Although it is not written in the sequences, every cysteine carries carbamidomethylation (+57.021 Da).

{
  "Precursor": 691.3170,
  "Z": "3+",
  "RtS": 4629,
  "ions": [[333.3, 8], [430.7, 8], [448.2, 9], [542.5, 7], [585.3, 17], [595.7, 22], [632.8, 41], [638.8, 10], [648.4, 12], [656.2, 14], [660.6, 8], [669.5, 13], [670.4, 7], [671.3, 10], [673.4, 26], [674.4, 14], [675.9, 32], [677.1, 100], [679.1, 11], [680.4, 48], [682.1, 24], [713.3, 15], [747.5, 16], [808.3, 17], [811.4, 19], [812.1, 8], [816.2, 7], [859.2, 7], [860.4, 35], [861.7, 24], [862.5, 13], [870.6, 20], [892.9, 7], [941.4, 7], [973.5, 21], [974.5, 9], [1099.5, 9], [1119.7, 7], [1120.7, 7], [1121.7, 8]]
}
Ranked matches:
  (+43.01)-DEYKNDYQLFQHDVSK (80%)
Peaks accounted for:
680.4 → b10++
632.8 → y10++
860.4 → y7
595.7 → y14+++
973.5 → y8
870.6 → b13++
811.4 → y13++
585.3 → y5
808.3 → b6
747.5 → y12++
713.3 → y6
671.3 → b10-H2O++
638.8 → y15+++
974.5 → y8 13C
1099.5 → b8
448.2 → y4
430.7 → y7++
333.3 → y3
892.9 → y14++

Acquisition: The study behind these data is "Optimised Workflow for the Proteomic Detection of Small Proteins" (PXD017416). Sample origin: Bacillus subtilis subsp. subtilis str. 168. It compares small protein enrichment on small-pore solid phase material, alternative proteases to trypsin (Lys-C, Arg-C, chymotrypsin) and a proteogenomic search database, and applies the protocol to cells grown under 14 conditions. The sample: strain: 168 trp+; material: cells; extract: Lys-C digest; method: LTQ Orbitrap Elite, CID. Protease for the digest: trypsin. The experiment used CID for fragmentation. Fragment masses are of low resolution, good to about 0.5 m/z.